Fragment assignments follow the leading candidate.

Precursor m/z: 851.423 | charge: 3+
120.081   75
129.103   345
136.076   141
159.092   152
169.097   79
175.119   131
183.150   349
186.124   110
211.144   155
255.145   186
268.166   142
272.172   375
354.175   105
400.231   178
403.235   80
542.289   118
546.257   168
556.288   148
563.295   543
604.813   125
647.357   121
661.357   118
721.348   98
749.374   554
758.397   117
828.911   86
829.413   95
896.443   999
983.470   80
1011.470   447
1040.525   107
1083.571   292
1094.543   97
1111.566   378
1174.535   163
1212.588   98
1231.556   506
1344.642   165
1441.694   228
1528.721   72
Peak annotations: y1 = 175.119, y2 = 272.172, y3 = 400.231, y4 = 563.295, y5 = 749.374, y6 = 896.443, y7 = 1011.470, y8 = 1174.535, y9 = 1231.556, y10 = 1344.642, y11 = 1441.694, y11(2+) = 721.348, y21(2+) = 1212.588, b2 = 186.124, b6 = 758.397, b10 = 1040.525, b11 = 1111.566, b11(2+) = 556.288, b12(2+) = 604.813, b13(2+) = 661.357, b16(2+) = 828.911, y2-17 = 255.145, b2-17 = 169.097, b11-17 = 1094.543, a11 = 1083.571, int PL-28 = 183.150, int PL = 211.144, int PLG = 268.166, int PGGAA = 354.175, int PLGYD = 546.257, immonium F = 120.081, immonium Y = 136.076, immonium W = 159.092, b16(2+) isotope = 829.413
Leading candidate: KGTWERPGGAAPLGYDFWYQPR
Confidence: high
Modifications: none | Formula: C120H166N32O31 | Bonds covered: 15 of 21 | Stretches of unproven order: T3-R6, P7-A10

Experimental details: The sample analysed here came from Homo sapiens. Note that fragmentation was by HCD.